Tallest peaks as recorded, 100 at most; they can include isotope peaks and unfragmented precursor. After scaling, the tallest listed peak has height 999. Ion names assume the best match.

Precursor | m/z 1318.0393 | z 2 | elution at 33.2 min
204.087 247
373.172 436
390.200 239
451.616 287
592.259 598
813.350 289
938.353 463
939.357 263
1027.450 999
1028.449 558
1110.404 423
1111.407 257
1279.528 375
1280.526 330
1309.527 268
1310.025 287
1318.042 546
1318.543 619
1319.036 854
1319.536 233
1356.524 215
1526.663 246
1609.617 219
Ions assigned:
390.200	y3
592.259	y5
938.353	y8
1110.404	y10
813.350	b7
1027.450	b9
1279.528	b11
373.172	y3-NH3
1309.527	precursor-NH3^2+
1318.042	precursor^2+
939.357	y8 13C
1028.449	b9 13C
1111.407	y10 13C
1280.526	b11 13C
1310.025	precursor-NH3^2+ 13C
1318.543	precursor^2+ 13C
1319.036	precursor^2+ 13C2
1319.536	precursor^2+ 13C3
Call: SNPDQRDVDHDFVGDAC(cam)DSDQDK, 0.90
Modified residues: carbamidomethylation on C17; Elemental formula: C104H155N33O46S; Mass error: +4.4 ppm; Share of listed intensity explained: 87%; Source protein: Cartilage oligomeric matrix protein (COMP, F6U3D3); Location: 418-440; Protein's organism: Equus caballus; Precursor neutral mass: 2634.064 Da

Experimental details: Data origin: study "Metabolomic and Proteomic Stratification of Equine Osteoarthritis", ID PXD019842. The sample originates from Equus caballus. Conditions of this sample: material: synovial fluid; extract: ProteoMiner depleted. Protease for the digest: trypsin. The peptides were measured on Q Exactive.